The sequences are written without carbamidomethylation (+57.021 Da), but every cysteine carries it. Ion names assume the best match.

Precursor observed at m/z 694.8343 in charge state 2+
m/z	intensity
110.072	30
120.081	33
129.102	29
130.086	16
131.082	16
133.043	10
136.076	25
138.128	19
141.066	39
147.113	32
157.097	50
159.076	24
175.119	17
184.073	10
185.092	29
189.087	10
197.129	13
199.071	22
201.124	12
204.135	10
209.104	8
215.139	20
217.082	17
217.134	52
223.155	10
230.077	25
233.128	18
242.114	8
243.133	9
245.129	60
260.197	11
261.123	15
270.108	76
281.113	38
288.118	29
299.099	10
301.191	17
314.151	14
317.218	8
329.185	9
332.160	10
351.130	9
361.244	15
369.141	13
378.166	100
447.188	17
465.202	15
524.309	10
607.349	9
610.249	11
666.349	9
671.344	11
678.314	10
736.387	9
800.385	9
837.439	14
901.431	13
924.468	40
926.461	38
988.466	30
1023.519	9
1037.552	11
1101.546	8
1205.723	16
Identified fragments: 147.113 = y1 +K | 260.197 = y2 +L | 361.244 = y3 +T | 524.309 = y4 +Y | 671.344 = y5 +M(ox) | 800.385 = y6 +E | 901.431 = y7 +T | 988.466 = y8 +S | 1101.546 = y9 +L | 159.076 = b2 +AS | 288.118 = b3 +E | 129.102 = y1-H2O | 130.086 = y1-NH3 | 607.349 = y5-CH4SO | 736.387 = y6-CH4SO | 837.439 = y7-CH4SO | 924.468 = y8-CH4SO | 1037.552 = y9-CH4SO | 141.066 = b2-H2O | 270.108 = b3-H2O | 131.082 = a2 | 136.076 = immonium Y
Suggested sequence: ASELSTEM(ox)YTLK [almost certain]
Molecular formula: C59H97N13O23S
Calculated mass: 1387.6541 Da
Bond coverage: 10 of 11
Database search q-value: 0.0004
Observed mass: 1387.654 Da

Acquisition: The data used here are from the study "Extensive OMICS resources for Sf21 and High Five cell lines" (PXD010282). Species listed for the study: Spodoptera frugiperda and Trichoplusia ni. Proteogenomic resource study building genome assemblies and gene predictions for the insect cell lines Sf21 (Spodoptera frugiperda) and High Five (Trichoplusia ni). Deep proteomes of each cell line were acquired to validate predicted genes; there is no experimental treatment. Sample details: strain: Sf21; material: cells; extract: tryptic peptides, high pH reversed-phase prefractionated; method: MaxQuant Andromeda peak list, HCD FTMS. Proteins were proteolysed with trypsin. Fragments with a clear isotope pattern were recalculated as singly charged ions.